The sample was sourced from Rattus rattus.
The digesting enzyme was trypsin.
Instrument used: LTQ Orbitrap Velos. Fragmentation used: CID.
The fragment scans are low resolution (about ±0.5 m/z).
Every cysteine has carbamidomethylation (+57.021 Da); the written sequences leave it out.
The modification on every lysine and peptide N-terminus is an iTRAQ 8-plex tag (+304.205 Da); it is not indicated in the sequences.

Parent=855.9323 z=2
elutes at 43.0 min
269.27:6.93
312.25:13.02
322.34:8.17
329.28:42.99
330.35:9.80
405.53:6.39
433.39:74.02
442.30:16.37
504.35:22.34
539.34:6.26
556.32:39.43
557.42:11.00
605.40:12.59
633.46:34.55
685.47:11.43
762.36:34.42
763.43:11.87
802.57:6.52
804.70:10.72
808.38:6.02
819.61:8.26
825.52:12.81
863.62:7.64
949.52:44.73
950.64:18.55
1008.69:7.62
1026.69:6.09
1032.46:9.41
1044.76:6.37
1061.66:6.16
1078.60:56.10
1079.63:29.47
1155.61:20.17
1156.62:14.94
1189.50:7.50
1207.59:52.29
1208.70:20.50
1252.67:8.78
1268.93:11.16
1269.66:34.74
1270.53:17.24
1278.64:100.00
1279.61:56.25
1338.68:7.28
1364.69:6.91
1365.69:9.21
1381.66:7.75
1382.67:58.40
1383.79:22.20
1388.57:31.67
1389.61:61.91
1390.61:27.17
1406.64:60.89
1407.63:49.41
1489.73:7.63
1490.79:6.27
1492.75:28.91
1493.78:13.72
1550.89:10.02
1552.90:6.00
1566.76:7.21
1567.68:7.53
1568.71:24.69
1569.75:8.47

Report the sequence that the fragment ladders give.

The uncharged mass of the precursor at m/z 855.9323 (2+) is 1709.850 Da.

Series: y; read from: C-terminus; start: water plus a proton (19.018):
y? 329.28: +310.26 = a gap consistent with F + Y, or M(+15.99) + Y
y? 442.30: +113.02 = L/I
y? 556.32: +114.02 = N
y? 685.47: +129.15 = E
y? 949.52: +264.05 = a gap consistent with T + Y
y? 1078.60: +129.08 = E
y? 1207.59: +128.99 = E
y? 1278.64: +71.05 = A
Subtracting the last y ion from MH+: 432.22 = Q with the terminal +304.21

Take a proton (1.007) as the start and read the b series from the N-terminus:
b1 433.39: +432.38 = Q with the terminal +304.21
b2 504.35: +70.96 = A
b3 633.46: +129.11 = E
b4 762.36: +128.90 = E
b5 863.62: +101.26 = T
b6 1026.69: +163.07 = Y
b7 1155.61: +128.92 = E
b8 1269.66: +114.05 = N
b9 1382.67: +113.01 = L/I
Interval from the last b ion to the full peptide (MH+ less H2O): 310.18 = a gap consistent with F + Y, or M(+15.99) + Y

The steps fix QAEETYENL[310.26], where a mass stands for residues that they leave open. L stands for leucine or isoleucine, which have the same mass.

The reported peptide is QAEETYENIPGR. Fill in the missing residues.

Gap 310.26 -> PGR (310.175)
Whole peptide: calculated 1709.853 Da, measured 1709.850.

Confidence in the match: 99%
Peak identities:
| m/z | ion |
|---|---|
| 312.25 | y_3-NH3 |
| 329.28 | y_3 |
| 433.39 | b_1 |
| 442.30 | y_4 |
| 504.35 | b_2 |
| 539.34 | y_5-NH3 |
| 556.32 | y_5 |
| 557.42 | y_5 M+1 |
| 605.40 | a_3 |
| 633.46 | b_3 |
| 685.47 | y_6 |
| 762.36 | b_4 |
| 763.43 | b_4 M+1 |
| 863.62 | b_5 |
| 949.52 | y_8 |
| 950.64 | y_8 M+1 |
| 1008.69 | b_6-H2O |
| 1026.69 | b_6 |
| 1061.66 | y_9-NH3 |
| 1078.60 | y_9 |
| 1079.63 | y_9 M+1 |
| 1155.61 | b_7 |
| 1156.62 | b_7 M+1 |
| 1189.50 | y_10-H2O |
| 1207.59 | y_10 |
| 1208.70 | y_10 M+1 |
| 1252.67 | b_8-NH3 |
| 1269.66 | b_8 |
| 1270.53 | b_8 M+1 |
| 1278.64 | y_11 |
| 1279.61 | y_11 M+1 |
| 1364.69 | b_9-H2O |
| 1365.69 | b_9-NH3 |
| 1382.67 | b_9 |
| 1383.79 | b_9 M+1 |